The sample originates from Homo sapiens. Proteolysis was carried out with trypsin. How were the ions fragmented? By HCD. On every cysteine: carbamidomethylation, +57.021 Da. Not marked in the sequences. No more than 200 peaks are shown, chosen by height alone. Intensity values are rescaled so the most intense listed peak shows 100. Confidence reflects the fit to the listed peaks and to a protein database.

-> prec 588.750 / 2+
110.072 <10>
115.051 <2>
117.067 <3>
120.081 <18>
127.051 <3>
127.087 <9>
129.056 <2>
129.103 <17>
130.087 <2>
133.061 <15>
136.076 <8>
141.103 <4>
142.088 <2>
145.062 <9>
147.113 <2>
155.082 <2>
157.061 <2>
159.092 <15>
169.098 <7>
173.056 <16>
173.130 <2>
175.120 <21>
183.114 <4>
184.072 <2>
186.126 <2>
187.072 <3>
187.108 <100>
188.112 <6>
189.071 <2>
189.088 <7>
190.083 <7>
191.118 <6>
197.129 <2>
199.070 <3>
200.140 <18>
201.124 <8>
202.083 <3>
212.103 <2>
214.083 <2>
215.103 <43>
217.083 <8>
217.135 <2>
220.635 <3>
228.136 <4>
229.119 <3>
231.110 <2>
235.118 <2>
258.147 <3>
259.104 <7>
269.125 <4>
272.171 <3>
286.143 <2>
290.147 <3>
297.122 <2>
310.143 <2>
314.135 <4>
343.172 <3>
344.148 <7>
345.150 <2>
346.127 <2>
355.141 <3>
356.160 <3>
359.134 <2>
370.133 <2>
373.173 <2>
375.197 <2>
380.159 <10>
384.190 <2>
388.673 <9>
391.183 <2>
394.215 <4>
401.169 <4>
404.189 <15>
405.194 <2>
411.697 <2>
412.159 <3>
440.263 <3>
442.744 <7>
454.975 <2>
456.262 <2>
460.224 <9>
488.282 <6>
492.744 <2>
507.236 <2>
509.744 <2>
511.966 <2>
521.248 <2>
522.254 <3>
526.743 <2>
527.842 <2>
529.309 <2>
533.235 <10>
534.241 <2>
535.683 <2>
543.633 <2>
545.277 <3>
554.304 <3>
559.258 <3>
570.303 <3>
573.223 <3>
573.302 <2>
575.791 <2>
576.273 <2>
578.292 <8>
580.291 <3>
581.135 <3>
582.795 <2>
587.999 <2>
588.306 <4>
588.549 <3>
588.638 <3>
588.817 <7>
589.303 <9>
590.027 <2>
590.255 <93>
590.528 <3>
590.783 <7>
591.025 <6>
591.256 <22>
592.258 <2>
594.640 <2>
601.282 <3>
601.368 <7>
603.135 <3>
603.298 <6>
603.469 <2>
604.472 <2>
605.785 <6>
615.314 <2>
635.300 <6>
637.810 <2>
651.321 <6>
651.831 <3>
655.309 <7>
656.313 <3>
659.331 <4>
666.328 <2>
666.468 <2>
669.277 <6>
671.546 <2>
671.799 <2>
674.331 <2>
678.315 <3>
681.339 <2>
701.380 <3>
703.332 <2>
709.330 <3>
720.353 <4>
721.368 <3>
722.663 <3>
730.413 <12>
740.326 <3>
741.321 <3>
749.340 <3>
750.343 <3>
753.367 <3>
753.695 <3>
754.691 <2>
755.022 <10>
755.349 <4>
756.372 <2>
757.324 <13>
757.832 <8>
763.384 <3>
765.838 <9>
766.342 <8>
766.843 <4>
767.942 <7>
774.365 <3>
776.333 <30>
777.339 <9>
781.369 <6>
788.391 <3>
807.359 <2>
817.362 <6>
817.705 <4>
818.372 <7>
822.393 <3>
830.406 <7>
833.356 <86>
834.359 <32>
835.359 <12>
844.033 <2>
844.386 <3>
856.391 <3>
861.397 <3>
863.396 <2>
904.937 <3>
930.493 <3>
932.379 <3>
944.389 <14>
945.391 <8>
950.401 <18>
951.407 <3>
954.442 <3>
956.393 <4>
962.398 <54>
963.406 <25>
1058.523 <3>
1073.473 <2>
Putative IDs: {"DVQ[Deamidated]GWGENDR": "99%"}
Share of listed intensity explained: 40%
Ions assigned: 159.092 imm(W); 175.120 y1; 187.072 int(Q[Deamidated]G); 187.108 a2; 188.112 a2 M+1; 201.124 int(VQ[Deamidated]-CO); 215.103 b2; 229.119 int(VQ[Deamidated]); 286.143 int(VQ[Deamidated]G); 290.147 y2; 344.148 b3; 345.150 b3 M+1; 373.173 a4; 380.159 y6-NH3^2; 388.673 y6^2; 401.169 b4; 404.189 y3; 405.194 y3 M+1; 533.235 y4; 534.241 y4 M+1; 573.223 y5-NH3; 776.333 y6; 777.339 y6 M+1; 833.356 y7; 834.359 y7 M+1; 835.359 y7 M+2; 944.389 y8-H2O; 945.391 y8-H2O M+1; 962.398 y8; 963.406 y8 M+1